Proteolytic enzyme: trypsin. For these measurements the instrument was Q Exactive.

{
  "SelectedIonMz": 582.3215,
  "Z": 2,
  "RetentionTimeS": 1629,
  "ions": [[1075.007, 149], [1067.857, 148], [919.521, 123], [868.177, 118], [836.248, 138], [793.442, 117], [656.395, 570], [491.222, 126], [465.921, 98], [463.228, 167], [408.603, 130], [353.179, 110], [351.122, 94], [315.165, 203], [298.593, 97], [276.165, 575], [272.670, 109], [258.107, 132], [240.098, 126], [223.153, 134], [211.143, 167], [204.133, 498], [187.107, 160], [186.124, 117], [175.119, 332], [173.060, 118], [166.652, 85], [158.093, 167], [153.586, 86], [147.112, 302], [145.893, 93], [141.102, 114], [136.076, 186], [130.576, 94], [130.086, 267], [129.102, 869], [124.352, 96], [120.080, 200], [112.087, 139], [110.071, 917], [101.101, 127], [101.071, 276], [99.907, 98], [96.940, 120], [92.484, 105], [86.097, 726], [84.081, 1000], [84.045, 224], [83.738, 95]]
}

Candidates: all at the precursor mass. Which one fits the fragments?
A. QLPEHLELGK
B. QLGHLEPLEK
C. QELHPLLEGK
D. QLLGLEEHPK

QELHPLLEGK, candidate C. Matching b and y ions: 2 for A, 1 for B, 4 for C and 1 for D.

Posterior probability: 99%
Fragment matches: {"imm K-NH3": 84.081, "imm H": 110.071, "y1-H2O": 129.102, "imm L/I": 86.097, "y6": 656.395, "y2": 204.133, "y1": 147.112, "a1": 101.071, "y1-NH3": 130.086, "imm E-H2O": 84.045, "y3-H2O": 315.165, "internal PL": 211.143, "y2-NH3": 187.107, "b2": 258.107, "b2-H2O": 240.098, "b4-NH3": 491.222, "y2-H2O": 186.124, "b3-H2O": 353.179}